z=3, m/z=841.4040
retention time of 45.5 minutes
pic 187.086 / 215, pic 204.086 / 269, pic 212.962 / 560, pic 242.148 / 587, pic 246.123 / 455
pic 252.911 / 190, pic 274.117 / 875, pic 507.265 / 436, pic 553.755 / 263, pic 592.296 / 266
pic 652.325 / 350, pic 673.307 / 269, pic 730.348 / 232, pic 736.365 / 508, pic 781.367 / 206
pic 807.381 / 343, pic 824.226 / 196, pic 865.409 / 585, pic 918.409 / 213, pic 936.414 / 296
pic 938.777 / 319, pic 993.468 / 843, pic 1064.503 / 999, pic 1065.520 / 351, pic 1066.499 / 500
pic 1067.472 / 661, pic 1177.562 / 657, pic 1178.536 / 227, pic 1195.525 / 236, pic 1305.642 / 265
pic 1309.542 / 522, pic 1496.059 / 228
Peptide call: LQEDKEQM[Oxidation]AQQLAQETQGFQR (90%)
Theoretical neutral mass: 2521.1867 Da
Precursor error: +1.4 ppm
Explained intensity: 34%
Protein match: Plectin (PLEC, A0A3Q1MRS3)
Protein's organism: Bos taurus
Observed mass: 2521.190 Da
Fragment annotation:
242.15 → b2
507.27 → y4
673.31 → b11²⁺
736.37 → y6
865.41 → y7
993.47 → y8
1064.50 → y9
1305.64 → y11

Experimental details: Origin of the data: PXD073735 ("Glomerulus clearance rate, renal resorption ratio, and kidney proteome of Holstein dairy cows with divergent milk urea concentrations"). The sample derives from Bos taurus. Conditions of this sample: strain: German Holstein; material: kidney cortex and medulla; medium: total mixed ration, 15% crude protein. Cleaved with trypsin. For these measurements the instrument was Q Exactive HF.